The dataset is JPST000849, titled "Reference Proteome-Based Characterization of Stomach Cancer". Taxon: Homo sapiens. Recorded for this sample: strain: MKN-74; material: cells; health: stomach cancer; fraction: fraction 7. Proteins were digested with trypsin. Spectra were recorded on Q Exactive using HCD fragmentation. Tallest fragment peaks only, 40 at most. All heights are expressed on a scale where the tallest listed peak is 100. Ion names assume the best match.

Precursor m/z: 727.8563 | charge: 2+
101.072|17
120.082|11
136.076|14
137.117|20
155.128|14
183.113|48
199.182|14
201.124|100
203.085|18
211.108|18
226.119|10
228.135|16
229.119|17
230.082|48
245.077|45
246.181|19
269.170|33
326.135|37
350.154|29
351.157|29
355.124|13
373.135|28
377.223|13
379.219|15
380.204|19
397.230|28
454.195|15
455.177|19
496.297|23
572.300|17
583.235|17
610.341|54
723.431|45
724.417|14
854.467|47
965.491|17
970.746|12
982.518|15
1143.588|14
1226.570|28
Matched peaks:
immonium Q 101.072
y1-H2O 137.117
y1 155.128
a2 201.124
b2-H2O 211.108
int LN 228.135
b2 229.119
int DE 245.077
y2 269.170
b3-H2O 326.135
int DEQ-H2O 355.124
int DEQ 373.135
y3-H2O 379.219
y3-NH3 380.204
y3 397.230
b4-H2O 455.177
y4 496.297
b5-H2O 583.235
y5 610.341
y6 723.431
y7 854.467
y8-NH3 965.491
y8 982.518
What it could be:
  EVDEQMLNVQNK[Label:13C(6)15N(2)] (0.99)
Mods: a heavy SILAC label on K12
Molecular formula: C53[13C]6H99N15[15N]2O23S
Calculated monoisotopic mass: 1453.6962 Da
Backbone bonds with an ion: 9 of 11
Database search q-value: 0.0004
Precursor neutral mass: 1453.698 Da